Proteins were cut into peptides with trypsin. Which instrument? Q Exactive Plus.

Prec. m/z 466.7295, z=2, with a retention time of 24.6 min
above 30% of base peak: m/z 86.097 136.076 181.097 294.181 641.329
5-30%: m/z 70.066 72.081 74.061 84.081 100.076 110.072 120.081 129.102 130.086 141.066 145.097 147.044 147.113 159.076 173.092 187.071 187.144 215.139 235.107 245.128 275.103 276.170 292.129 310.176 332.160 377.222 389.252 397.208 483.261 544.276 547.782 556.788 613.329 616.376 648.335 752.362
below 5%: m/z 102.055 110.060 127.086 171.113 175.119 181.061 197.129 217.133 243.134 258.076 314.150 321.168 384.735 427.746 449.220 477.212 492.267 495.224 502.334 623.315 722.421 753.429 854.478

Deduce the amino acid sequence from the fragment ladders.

Precursor m/z 466.7295, charge 2+, neutral mass 931.444 Da.

From the C-terminus, the y series, with water plus one proton (19.018) as its origin:
y1 147.113: +128.095 = K
y2 310.176: +163.063 = Y
y3 397.208: +87.032 = S
y4 544.276: +147.068 = F
y5 641.329: +97.053 = P
Final y -> MH+: 291.12 = maybe Q + Y; order not shown

From these steps alone: <291.12>PFSYK.

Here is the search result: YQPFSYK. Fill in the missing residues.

291.12 Da is YQ, whose residues add up to 291.122.
The whole peptide comes to 931.444 Da, against 931.444 measured.

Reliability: 99%
Fragment annotation:
- 147.113: y1
- 310.176: y2
- 397.208: y3
- 544.276: y4
- 641.329: y5
- 321.168: y5²⁺
- 292.129: b2
- 129.102: y1-H2O
- 130.086: y1-NH3
- 623.315: y5-H2O
- 752.362: y6-NH3
- 275.103: b2-NH3
- 217.133: int PF-CO
- 235.107: int FS
- 245.128: int PF
- 314.150: int PFS-H2O
- 332.160: int PFS
- 495.224: int PFSY
- 70.066: Imm-P
- 84.081: Imm-K-NH3
- 120.081: Imm-F
- 136.076: Imm-Y